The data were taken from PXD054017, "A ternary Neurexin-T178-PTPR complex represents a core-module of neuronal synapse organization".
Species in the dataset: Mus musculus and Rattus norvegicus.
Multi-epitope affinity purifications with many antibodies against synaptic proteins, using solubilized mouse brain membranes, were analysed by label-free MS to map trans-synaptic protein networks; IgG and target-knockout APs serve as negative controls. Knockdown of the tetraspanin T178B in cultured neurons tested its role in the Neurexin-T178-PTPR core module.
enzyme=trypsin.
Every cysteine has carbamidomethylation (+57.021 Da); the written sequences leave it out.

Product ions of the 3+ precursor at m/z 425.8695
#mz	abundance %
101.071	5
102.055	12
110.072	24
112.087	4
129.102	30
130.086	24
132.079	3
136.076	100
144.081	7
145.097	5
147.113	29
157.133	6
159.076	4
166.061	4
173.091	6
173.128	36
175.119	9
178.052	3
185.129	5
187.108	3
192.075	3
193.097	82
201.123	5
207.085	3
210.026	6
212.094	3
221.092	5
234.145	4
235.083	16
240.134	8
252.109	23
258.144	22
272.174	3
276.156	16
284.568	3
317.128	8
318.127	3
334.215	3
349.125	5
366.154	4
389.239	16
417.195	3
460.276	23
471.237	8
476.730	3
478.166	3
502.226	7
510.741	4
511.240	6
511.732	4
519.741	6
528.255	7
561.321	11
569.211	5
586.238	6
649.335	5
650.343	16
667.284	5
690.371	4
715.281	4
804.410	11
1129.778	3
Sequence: GYNHNETALEK [0.99]
Monoisotopic mass: 1274.5891 Da
Precursor error: -1.9 ppm
Order not shown by the fragments: G1-Y2
Ions assigned:
- y(1), 147.113
- y(2), 276.156
- y(3), 389.239
- y(4), 460.276
- y(5), 561.321
- y(6), 690.371
- y(7), 804.410
- y(8)^2+, 471.237
- y(9)^2+, 528.255
- b(2), 221.092
- b(5), 586.238
- b(6), 715.281
- y(1)-H2O, 129.102
- y(1)-NH3, 130.086
- y(2)-H2O, 258.144
- y(9)-NH3^2+, 519.741
- b(3)-H2O, 317.128
- b(5)-NH3, 569.211
- a(2), 193.097
- internal-TA-CO, 145.097
- internal-AL-CO, 157.133
- internal-TA, 173.091
- internal-AL, 185.129
- internal-NH, 252.109
- internal-NHN, 366.154
- imm E, 102.055
- imm H, 110.072
- imm Y, 136.076